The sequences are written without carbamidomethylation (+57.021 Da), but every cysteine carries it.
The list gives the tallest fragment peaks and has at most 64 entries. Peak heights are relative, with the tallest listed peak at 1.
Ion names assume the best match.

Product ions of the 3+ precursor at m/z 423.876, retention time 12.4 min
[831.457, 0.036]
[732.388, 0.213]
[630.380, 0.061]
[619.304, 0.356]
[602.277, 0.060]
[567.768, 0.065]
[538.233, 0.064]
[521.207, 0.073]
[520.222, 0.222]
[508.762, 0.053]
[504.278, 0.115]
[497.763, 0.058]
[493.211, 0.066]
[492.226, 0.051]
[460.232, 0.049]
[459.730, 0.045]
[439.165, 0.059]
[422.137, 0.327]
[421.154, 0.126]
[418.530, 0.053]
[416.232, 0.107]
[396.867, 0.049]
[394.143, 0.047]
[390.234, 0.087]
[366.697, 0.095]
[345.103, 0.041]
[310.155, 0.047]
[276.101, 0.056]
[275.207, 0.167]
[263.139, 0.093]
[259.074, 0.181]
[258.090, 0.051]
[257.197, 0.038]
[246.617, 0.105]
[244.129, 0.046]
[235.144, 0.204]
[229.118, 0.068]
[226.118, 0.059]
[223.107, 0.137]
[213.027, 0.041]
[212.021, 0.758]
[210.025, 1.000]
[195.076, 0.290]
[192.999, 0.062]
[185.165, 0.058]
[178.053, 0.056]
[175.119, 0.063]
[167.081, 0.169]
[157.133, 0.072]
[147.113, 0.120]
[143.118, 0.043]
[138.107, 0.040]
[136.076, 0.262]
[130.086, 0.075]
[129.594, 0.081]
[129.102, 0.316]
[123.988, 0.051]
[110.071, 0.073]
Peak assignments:
ion	m/z
y1 +K	147.113
y2 +K	275.207
y2 2+	138.107
y3 +D	390.234
y4 +N	504.278
y5 +D	619.304
y5 2+	310.155
y6 +I	732.388
y6 2+	366.697
y7 +V	831.457
y7 2+	416.232
y8 2+ +Y	497.763
b2 +QM[+15.9949]	276.101
b3 +Y	439.165
b4 +V	538.233
y1-H2O	129.102
y1-NH3	130.086
y2-H2O	257.197
y2-NH3 2+	129.594
y4-NH3 2+	244.129
y5-NH3	602.277
b2-H2O	258.090
b2-NH3	259.074
b3-H2O	421.154
b3-NH3	422.137
b4-H2O	520.222
b4-NH3	521.207
ID internal	229.118
YV-CO internal	235.144
YV internal	263.139
DND internal	345.103
imm(Y)	136.076
Best match: QM[+15.9949]YVIDNDKK
Chance of being right: 0.99
PTMs: oxidation on M2
Molecular formula: C54H88N14O19S
Theoretical neutral mass: 1268.6071 Da
Bond coverage: 8 of 9
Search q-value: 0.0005

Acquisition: Metaproteomic analysis of biological traces recovered from historical garments to identify proteins from humans, microbes and other organisms. Thirteen textile samples were analysed. Conditions of this sample: material: biological traces on historical clothing; extract: SDS-PAGE single band, trypsin digest. Protein cleavage by trypsin. Mass spectrometer used: Orbitrap Astral.